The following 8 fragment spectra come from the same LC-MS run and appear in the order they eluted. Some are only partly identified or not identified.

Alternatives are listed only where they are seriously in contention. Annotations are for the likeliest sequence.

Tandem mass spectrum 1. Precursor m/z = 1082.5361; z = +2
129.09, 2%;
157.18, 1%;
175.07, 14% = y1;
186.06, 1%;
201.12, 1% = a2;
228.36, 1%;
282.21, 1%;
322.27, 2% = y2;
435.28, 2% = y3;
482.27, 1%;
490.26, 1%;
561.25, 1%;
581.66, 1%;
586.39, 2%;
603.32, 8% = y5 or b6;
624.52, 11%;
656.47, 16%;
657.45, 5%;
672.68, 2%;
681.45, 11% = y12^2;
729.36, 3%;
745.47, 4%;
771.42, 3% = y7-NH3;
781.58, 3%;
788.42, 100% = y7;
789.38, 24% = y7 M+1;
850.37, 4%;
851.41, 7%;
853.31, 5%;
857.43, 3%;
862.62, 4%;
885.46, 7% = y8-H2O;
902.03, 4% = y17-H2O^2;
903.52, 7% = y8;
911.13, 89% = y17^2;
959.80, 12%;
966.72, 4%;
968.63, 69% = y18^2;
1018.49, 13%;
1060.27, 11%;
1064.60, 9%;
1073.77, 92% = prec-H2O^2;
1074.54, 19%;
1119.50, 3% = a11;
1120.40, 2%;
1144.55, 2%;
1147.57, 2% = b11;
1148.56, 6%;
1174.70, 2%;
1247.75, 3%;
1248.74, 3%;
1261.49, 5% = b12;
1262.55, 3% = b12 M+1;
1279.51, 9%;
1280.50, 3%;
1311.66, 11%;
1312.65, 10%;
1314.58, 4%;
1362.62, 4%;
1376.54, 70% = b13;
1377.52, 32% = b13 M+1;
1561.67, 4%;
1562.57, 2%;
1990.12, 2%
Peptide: LDDGTTAESTRNN[+0.9840]GKPALFR
Confidence in the match: high

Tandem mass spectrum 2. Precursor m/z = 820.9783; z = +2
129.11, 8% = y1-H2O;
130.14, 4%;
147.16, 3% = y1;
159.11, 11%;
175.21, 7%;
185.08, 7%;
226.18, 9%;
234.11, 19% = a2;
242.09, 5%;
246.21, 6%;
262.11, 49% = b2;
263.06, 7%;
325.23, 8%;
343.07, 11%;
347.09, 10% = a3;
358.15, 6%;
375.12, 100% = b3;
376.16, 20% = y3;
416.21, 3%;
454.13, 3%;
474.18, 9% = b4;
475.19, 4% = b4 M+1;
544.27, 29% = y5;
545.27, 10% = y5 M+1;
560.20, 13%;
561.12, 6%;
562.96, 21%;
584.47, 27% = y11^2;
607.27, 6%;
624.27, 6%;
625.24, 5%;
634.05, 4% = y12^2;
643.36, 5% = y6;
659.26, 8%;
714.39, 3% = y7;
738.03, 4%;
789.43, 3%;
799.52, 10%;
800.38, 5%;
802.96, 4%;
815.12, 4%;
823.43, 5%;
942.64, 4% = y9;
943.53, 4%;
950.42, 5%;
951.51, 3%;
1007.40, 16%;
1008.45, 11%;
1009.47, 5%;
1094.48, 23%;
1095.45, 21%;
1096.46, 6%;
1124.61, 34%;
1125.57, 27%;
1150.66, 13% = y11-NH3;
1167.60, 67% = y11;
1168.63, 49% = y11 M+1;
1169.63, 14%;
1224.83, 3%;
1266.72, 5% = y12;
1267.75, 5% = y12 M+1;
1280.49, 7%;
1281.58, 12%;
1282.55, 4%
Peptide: NFLVPQGK[+43.0058]AVPATKK
Confidence in the match: high

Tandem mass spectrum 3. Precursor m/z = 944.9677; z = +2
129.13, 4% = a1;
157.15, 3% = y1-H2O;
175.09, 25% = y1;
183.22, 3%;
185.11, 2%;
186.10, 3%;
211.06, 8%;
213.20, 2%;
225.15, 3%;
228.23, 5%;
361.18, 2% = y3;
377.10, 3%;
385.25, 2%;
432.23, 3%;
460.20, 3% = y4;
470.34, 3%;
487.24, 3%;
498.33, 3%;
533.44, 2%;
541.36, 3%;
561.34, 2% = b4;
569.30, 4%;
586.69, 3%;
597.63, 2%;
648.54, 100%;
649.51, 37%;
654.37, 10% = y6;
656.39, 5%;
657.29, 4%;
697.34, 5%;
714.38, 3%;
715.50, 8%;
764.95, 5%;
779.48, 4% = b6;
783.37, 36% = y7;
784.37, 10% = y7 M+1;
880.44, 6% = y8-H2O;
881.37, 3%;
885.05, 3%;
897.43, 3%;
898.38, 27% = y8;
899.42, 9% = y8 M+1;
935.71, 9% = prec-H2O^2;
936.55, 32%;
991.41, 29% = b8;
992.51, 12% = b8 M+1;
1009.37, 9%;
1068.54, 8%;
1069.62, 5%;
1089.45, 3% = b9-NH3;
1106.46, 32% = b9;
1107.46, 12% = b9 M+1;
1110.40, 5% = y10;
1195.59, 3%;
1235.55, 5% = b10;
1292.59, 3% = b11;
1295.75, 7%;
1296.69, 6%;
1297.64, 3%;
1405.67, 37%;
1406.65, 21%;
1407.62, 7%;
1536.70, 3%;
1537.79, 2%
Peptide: RIQYAFPDN[+0.9840]EGHVSVR
Confidence in the match: very high

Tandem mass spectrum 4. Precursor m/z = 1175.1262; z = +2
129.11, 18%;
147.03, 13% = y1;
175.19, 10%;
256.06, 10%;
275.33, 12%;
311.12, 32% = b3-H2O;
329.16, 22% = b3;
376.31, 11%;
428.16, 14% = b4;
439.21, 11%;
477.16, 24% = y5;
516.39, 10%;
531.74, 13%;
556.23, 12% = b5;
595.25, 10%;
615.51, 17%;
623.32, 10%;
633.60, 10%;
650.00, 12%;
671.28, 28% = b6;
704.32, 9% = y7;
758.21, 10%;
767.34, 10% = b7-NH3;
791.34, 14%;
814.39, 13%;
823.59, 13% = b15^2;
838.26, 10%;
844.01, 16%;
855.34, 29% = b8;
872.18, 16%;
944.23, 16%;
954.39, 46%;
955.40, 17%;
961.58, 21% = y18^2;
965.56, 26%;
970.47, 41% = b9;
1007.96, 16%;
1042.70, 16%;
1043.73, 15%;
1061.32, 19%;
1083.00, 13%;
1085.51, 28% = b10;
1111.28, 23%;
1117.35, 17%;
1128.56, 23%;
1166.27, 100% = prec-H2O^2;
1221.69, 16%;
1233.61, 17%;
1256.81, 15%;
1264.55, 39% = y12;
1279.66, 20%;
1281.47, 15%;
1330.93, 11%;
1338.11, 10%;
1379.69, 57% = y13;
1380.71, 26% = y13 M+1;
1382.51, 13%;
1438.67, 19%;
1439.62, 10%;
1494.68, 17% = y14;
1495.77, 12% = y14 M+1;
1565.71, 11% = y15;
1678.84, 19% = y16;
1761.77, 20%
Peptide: VTQVKDLAN[+0.9840]DGYRAIQVTTGAK
Confidence in the match: very high

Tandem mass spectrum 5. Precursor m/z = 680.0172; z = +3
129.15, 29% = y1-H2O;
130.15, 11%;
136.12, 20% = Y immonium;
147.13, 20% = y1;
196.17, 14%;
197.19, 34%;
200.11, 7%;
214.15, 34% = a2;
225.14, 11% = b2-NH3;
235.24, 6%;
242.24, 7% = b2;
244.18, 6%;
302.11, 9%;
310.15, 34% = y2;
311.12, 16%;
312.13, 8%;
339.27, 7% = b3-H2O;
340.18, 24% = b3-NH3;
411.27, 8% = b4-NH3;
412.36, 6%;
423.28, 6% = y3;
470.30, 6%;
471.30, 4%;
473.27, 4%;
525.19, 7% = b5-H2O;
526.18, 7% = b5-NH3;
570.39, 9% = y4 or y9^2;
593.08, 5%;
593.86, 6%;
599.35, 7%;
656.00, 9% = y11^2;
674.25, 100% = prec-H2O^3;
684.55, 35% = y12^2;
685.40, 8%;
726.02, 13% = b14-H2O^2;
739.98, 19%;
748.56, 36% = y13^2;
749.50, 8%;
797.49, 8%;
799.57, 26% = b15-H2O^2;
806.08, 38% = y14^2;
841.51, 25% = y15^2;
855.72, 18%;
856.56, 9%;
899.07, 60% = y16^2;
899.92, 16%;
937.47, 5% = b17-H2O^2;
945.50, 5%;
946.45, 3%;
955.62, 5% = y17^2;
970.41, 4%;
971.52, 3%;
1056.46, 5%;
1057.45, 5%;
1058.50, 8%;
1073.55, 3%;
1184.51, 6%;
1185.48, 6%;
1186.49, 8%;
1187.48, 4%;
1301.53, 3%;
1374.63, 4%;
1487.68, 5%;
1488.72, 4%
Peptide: QIDAN[+0.9840]QGGNQRITAFIYK
Confidence in the match: high
Other candidates: QIDANQGGNQ[+0.9840]RITAFIYK, very low
The fragments leave the site open.

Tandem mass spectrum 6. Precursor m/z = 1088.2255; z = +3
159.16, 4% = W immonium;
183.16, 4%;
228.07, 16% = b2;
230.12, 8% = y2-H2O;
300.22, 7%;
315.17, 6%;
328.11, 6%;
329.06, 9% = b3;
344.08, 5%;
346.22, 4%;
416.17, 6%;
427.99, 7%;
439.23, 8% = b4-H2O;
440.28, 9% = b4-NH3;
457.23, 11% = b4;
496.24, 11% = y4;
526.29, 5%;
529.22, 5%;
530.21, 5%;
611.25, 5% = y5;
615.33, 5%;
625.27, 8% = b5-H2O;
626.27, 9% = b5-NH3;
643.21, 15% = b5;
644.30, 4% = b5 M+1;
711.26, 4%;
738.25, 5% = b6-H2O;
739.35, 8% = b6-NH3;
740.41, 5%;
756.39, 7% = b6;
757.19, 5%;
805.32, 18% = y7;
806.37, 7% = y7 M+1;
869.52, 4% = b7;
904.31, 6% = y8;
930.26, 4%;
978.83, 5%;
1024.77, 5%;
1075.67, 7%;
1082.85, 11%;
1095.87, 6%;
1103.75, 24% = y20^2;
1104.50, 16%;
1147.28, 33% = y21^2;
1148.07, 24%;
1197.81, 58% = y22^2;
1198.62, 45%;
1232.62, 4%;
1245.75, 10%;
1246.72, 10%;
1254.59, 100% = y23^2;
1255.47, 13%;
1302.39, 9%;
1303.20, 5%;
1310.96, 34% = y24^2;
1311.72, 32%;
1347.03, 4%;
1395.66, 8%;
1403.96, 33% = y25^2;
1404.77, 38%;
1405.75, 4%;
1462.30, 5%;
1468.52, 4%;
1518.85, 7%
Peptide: INTQWLLTSGTTEANAWK[+42.0470]STLVGHDTFTK
Confidence in the match: very low

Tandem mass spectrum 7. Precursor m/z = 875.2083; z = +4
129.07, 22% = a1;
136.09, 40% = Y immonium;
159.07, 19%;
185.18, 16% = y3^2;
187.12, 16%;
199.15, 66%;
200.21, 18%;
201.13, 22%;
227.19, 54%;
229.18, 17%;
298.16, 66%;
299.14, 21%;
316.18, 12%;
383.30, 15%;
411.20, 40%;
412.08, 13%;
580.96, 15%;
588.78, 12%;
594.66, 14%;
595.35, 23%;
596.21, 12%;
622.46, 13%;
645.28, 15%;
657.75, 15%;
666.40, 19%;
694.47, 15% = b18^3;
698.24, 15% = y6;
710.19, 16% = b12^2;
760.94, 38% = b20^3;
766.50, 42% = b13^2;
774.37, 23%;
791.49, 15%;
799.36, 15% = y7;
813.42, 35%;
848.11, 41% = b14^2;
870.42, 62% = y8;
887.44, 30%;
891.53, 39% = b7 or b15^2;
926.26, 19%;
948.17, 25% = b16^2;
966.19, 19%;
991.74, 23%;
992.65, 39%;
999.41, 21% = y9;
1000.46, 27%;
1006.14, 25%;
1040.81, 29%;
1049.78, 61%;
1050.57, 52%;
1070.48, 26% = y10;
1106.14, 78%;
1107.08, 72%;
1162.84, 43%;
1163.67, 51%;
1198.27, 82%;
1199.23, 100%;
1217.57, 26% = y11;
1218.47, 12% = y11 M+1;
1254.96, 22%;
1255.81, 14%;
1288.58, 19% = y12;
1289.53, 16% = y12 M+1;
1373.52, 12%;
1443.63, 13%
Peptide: RAVNRFM[+15.9949]LLLSTLYSLDAQAFAEATESLHGR isolated at M+1
Confidence in the match: very high

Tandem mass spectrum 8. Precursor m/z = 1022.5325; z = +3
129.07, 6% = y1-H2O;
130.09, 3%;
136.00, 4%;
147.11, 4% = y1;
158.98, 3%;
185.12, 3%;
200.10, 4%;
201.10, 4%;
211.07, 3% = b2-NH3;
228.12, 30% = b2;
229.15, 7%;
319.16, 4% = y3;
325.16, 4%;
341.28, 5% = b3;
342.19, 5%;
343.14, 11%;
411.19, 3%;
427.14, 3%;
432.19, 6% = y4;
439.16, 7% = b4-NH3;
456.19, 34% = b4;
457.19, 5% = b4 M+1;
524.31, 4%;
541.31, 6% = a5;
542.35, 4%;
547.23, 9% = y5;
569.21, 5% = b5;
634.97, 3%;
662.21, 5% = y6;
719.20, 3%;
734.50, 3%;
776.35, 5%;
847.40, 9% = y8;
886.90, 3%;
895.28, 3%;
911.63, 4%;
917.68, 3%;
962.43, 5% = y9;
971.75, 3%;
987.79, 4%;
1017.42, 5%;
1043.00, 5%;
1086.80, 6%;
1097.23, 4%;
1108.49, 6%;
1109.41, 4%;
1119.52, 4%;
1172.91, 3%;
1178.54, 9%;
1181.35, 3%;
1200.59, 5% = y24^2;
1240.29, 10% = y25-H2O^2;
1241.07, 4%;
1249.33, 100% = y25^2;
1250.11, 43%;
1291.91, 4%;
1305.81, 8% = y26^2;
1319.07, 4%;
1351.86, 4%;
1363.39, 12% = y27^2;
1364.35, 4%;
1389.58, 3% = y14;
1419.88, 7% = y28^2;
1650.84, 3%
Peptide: INLDIPGAVAQALREDLGGTVDANN[+0.9840]DITAK
Confidence in the match: high
Other candidates: INLDIPGAVAQALREDLGGTVDAN[+0.9840]NDITAK, very low
The fragments leave the site open.

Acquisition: Protein cleavage by trypsin. Fragmentation was carried out by HCD, with Orbitrap Fusion as the instrument. Fragment tolerance: 0.5 m/z.